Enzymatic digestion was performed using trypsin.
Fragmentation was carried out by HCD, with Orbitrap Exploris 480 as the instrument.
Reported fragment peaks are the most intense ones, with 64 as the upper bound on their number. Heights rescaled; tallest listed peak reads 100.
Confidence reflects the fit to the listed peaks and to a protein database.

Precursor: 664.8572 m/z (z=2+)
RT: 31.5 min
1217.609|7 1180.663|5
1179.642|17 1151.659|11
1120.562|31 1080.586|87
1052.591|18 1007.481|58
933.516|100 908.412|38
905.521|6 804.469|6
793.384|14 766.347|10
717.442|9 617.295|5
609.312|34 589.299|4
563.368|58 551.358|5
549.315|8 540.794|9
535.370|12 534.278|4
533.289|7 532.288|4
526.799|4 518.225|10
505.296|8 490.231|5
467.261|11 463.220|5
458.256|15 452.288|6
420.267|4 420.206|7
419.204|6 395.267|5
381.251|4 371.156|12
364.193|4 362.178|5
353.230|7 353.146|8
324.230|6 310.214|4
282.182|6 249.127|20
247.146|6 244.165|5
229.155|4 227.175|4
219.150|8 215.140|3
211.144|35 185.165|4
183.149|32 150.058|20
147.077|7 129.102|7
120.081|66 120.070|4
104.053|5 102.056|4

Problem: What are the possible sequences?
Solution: RPVPIPGSEFVM
Assignment confidence: 99%
Competing matches: none

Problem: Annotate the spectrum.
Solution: 150.058 [y1], 249.127 [y2], 766.347 [y7], 353.230 [b3], 563.368 [b5], 717.442 [b7], 804.469 [b8], 933.516 [b9], 467.261 [b9 2+], 1080.586 [b10], 540.794 [b10 2+], 458.256 [b9-H2O 2+], 532.288 [b10-NH3 2+], 535.370 [a5], 905.521 [a9], 1052.591 [a10], 183.149 [int(PI-CO)], 211.144 [int(PI)], 219.150 [int(FV-CO)], 247.146 [int(FV)], 310.214 [int(VPI)], 371.156 [int(PGSE)], 463.220 [int(SEFV)], 518.225 [int(PGSEF)], 617.295 [int(PGSEFV)], 102.056 [imm. E], 104.053 [imm. M], 120.081 [imm. F]

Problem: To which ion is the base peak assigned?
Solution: That peak, m/z 933.516, is b9: the first 9 residues (RPVPIPGSE), charge 1+.